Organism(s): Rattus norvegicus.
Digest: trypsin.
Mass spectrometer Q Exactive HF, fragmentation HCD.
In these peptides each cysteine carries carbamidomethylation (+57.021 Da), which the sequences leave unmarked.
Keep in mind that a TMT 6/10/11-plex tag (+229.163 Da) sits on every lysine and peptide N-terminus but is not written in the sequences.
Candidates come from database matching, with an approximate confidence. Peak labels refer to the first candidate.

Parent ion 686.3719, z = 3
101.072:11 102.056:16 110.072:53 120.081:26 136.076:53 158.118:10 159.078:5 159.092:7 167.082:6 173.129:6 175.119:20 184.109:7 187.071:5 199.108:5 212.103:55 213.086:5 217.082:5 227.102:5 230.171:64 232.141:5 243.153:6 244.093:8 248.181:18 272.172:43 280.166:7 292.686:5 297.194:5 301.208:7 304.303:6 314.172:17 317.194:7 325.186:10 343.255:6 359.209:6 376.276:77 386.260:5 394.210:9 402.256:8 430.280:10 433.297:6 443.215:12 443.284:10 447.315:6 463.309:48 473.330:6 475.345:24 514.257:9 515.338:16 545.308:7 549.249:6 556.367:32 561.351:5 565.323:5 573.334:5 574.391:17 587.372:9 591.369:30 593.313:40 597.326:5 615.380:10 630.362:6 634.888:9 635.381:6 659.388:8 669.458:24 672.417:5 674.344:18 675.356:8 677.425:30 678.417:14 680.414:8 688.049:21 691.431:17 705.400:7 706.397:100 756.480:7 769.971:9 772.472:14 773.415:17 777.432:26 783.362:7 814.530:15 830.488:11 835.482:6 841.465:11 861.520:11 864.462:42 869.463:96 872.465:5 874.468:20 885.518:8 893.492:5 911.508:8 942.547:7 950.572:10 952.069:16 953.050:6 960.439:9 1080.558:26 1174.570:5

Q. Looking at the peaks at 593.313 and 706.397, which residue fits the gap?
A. The separation is 113.084, consistent with leucine or isoleucine (L/I) at residue mass 113.084.

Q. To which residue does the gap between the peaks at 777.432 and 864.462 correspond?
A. With a residue mass of 87.032, serine (S) matches the gap of 87.030.

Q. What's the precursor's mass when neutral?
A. Result 2056.094 Da; calc: (m/z − 1.00728) × 3.

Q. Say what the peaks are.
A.
ion	m/z
y1 +K	376.276
y2 +S	463.309
y3 +Q	591.369
y5 +AD	777.432
y6 +S	864.462
b3 +FSE	593.313
b4 +I	706.397
b5 +Y	869.463
b7 +PN	1080.558
a3	565.323
a5	841.465
internal-PNI	325.186
imm Q	101.072
imm E	102.056
imm F	120.081
imm Y	136.076
intact tag	230.171

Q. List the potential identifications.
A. FSEIYPNISADQSK (prob. 99%)
Further peaks fit a co-eluting peptide: GVGIISEGNETVEDIAAR/3 at m/z 687.04, with y1 175.119, y3 317.194, b2 386.260, y4 430.280, b3 443.284, y5 545.308, b4 556.367, y6 674.344, b6 756.480, y7 773.415, y8 874.468, b8 942.547, y11 1174.570